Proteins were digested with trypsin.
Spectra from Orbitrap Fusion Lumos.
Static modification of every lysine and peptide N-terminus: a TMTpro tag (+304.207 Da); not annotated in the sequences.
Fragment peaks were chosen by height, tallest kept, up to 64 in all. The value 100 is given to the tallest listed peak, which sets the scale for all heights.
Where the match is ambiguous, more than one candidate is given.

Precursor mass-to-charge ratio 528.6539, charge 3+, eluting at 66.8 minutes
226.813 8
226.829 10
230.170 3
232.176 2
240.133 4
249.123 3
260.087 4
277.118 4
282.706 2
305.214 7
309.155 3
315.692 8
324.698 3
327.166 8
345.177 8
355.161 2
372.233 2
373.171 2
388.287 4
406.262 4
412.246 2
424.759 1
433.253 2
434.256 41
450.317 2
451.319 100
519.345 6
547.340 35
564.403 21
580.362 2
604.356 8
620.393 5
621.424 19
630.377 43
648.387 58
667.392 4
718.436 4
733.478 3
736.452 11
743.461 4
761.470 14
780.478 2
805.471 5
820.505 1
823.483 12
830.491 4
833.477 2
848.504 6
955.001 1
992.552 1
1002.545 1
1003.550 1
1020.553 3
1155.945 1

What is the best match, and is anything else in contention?
EITLSN[+0.9840]GLK
ID confidence: 99%

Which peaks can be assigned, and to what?
y1+ (451.319); y2+ (564.403); y2++ (282.706); y3+ (621.424); y4+ (736.452); y5+ (823.483); y5++ (412.246); b1+ (434.256); b2+ (547.340); b3+ (648.387); b4+ (761.470); b5+ (848.504); b7+ (1020.553); y4-H2O+ (718.436); y5-H2O+ (805.471); b3-H2O+ (630.377); b4-H2O+ (743.461); b5-H2O+ (830.491); b7-H2O+ (1002.545); a1+ (406.262); a2+ (519.345); a3+ (620.393); a4+ (733.478); a5+ (820.505); a7+ (992.552); internal SN[+0.9840]G (260.087); internal LSN[+0.9840]G (373.171); cleaved tag (305.214); b7-H2O+ isotope (1003.550)

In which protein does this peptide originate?
Peptidase, M16 family (Bd1078, Q6MNZ4), residues 51 to 59.